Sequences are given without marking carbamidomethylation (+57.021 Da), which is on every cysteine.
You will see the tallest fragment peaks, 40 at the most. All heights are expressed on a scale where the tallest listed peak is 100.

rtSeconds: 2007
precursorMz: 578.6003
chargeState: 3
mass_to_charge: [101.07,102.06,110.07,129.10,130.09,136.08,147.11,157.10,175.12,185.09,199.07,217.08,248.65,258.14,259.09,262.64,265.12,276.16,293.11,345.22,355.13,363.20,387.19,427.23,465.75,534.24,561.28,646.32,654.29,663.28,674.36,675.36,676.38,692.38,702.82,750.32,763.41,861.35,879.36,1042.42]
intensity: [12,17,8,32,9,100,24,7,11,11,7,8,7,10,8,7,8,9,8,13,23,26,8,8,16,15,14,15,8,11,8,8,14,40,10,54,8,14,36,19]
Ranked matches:
  NSKPPPAYESEEEEK | firm, 99%
Modifications: none | Chemical formula: C74H112N18O30 | Precursor mass error: -0.1 ppm | Share of listed intensity explained: 75% | Backbone bonds with an ion: 10 of 14 | Source protein: Bromodomain containing 4 (BRD4, A0A8V0XER3) | Protein positions: 609-623 | Measured neutral mass: 1732.779 Da
Assignments: y1 147.11, y2 276.16, y4 534.24, y5 663.28, y6 750.32, y7 879.36, y8 1042.42, y11^2 654.29, y12^2 702.82, b4 427.23, b5^2 262.64, b7 692.38, y1-H2O 129.10, y1-NH3 130.09, y2-H2O 258.14, y3-H2O 387.19, y7-H2O 861.35, b7-H2O 674.36, internal ES-H2O 199.07, internal ES 217.08, internal EE 259.09, internal YE-CO 265.12, internal YE 293.11, internal PPPA 363.20, E immonium 102.06, Y immonium 136.08

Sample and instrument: Sample conditions: organism: Gallus gallus; fraction: high-pH fraction 7. Cleavage enzyme: trypsin. How were the spectra acquired? On Q Exactive, using HCD.